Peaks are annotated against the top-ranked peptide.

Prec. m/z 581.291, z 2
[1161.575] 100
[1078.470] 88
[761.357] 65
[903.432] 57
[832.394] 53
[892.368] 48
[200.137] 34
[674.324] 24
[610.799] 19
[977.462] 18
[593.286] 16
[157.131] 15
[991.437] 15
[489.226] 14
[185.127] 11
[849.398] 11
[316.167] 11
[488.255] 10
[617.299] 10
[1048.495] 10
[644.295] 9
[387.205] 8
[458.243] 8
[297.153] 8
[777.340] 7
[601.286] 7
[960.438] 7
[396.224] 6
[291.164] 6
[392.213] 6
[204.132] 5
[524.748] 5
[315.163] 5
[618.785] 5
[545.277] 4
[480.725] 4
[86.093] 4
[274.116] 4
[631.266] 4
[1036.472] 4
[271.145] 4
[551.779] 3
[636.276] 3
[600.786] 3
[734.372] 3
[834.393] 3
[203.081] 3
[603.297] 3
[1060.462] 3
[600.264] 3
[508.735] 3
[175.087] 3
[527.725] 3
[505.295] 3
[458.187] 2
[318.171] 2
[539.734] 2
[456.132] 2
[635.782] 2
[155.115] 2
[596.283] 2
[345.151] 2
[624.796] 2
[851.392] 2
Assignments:
ion	m/z
y2 +GK	204.132
y3 +S	291.164
y4 +T	392.213
y5 +L	505.295
y7 +ND	734.372
y8 +D	849.398
y9 +Q	977.462
y9 2+	489.226
y10 +A	1048.495
y10 2+	524.748
b2 +LA	185.127
y6-NH3	603.297
y9-NH3	960.438
y9-NH3 2+	480.725
a2	157.131
parent	1161.575
First choice: LAQDNDLTSGK [90%]
Formula: C47H80N14O20 | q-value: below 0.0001 | Protein match: Transcription initiation factor IIB (tfb, A0A1N5UAZ4) | Protein positions: 246-256 | Taxon: Cuniculiplasma divulgatum

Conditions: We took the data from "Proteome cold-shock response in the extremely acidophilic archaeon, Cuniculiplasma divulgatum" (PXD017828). The biological source of the sample is Cuniculiplasma divulgatum. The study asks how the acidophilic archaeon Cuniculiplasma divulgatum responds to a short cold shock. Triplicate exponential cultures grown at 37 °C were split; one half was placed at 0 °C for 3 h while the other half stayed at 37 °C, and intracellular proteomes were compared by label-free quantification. Recorded for this sample: strain: S5 (JCM 30642T); material: cells; medium: modified DSMZ medium 88. The digestion used trypsin.